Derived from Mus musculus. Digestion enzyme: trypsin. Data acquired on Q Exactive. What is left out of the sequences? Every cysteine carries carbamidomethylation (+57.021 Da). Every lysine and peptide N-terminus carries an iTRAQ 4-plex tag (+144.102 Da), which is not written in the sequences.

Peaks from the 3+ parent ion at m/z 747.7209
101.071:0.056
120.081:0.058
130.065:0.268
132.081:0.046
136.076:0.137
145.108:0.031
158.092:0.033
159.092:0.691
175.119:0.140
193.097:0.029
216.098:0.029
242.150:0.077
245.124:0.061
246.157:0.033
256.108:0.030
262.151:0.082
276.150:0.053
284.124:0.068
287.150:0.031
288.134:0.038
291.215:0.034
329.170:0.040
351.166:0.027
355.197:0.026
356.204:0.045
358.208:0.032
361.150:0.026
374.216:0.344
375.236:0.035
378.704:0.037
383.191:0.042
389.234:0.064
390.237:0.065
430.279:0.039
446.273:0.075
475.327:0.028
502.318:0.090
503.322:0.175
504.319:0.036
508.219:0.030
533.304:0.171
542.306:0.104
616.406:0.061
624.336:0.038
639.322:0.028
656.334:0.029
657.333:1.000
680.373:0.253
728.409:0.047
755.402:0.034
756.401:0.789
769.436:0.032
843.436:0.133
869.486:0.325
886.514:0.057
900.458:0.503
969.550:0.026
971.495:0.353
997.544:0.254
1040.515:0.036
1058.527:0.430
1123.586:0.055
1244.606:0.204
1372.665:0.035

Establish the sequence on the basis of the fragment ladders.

For the precursor at m/z 747.7209 in charge state 3+, the neutral mass is 2240.141 Da.

y fragments, read from the C-terminus, starting with one water and one proton (19.018):
y1 175.119: +156.101 = R
y2 262.151: +87.032 = S
y3 375.236: +113.085 = L/I
y4 446.273: +71.037 = A
y5 533.304: +87.031 = S
y6 680.373: +147.069 = F
y7 843.436: +163.063 = Y
y8 900.458: +57.022 = G
y9 971.495: +71.037 = A
y10 1058.527: +87.032 = S
y11 1244.606: +186.079 = W
y12 1372.665: +128.059 = Q
Final y -> MH+: 868.48 = an unread stretch

In the b series, reading runs from the N-terminus and begins at a proton (1.007):
b1 246.157: +245.150 = T with the terminal +144.10
b2 374.216: +128.059 = Q
b4 542.306: +168.090 = a gap consistent with A + P
b5 657.333: +115.027 = D
b6 756.401: +99.068 = V
b7 869.486: +113.085 = L/I
b8 997.544: +128.058 = Q

Together the steps give TQ{168.090}DVLQWSAGYFSALSR, with each open stretch written as its mass. Leu and Ile weigh the same, so both are written L.

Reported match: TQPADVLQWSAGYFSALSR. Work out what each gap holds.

Gap 168.090 -> PA (168.090)
Its calculated mass is 2240.135 Da, and the precursor gives 2240.141.

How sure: 99%
Peak labels: 175.119 y1 | 262.151 y2 | 375.236 y3 | 446.273 y4 | 533.304 y5 | 680.373 y6 | 843.436 y7 | 900.458 y8 | 971.495 y9 | 1058.527 y10 | 1244.606 y11 | 1372.665 y12 | 246.157 b1 | 374.216 b2 | 542.306 b4 | 657.333 b5 | 756.401 b6 | 869.486 b7 | 997.544 b8 | 158.092 y1-NH3 | 245.124 y2-NH3 | 358.208 y3-NH3 | 1040.515 y10-H2O | 356.204 b2-H2O | 639.322 b5-H2O | 728.409 a6 | 969.550 a8 | 216.098 internal-SAG | 242.150 internal-LQ | 284.124 internal-PAD | 383.191 internal-PADV | 624.336 internal-PADVLQ | 101.071 imm Q | 120.081 imm F | 136.076 imm Y | 159.092 imm W | 145.108 whole tag